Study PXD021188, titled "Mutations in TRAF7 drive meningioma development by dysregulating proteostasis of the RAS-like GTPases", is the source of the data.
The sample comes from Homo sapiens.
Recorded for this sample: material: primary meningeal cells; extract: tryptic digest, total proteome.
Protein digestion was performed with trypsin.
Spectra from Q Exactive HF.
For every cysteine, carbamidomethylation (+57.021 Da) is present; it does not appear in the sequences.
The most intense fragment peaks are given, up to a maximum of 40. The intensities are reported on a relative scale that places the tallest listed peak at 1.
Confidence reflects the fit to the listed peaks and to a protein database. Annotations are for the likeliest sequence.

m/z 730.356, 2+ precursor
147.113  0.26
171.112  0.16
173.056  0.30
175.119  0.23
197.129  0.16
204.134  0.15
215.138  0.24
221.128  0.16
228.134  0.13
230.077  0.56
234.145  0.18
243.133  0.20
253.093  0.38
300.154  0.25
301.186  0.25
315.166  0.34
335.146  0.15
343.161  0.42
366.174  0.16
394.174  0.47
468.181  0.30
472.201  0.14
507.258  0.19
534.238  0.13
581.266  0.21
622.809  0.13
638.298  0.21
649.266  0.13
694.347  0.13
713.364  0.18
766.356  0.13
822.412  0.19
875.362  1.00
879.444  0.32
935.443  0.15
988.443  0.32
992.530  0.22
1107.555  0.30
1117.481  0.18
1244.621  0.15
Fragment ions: 147.113 [y1+ +K], 234.145 [y2+ +S], 394.174 [y3+ +C], 507.258 [y4+ +I], 638.298 [y5+ +M], 766.356 [y6+ +Q], 879.444 [y7+ +L], 992.530 [y8+ +I], 1107.555 [y9+ +D], 1244.621 [y10+ +H], 622.809 [y10++], 468.181 [b4+], 581.266 [b5+ +I], 694.347 [b6+ +L], 822.412 [b7+ +Q], 335.146 [b3-H2O+], 935.443 [b8-H2O+], 366.174 [int(HDI)]
Candidate: SQHDILQMICSK
Reliability: 99%
Lower-ranked matches: none
Theoretical neutral mass: 1458.6959 Da
Intensity explained: 39%
Bonds covered: 10 of 11
Precursor neutral mass: 1458.697 Da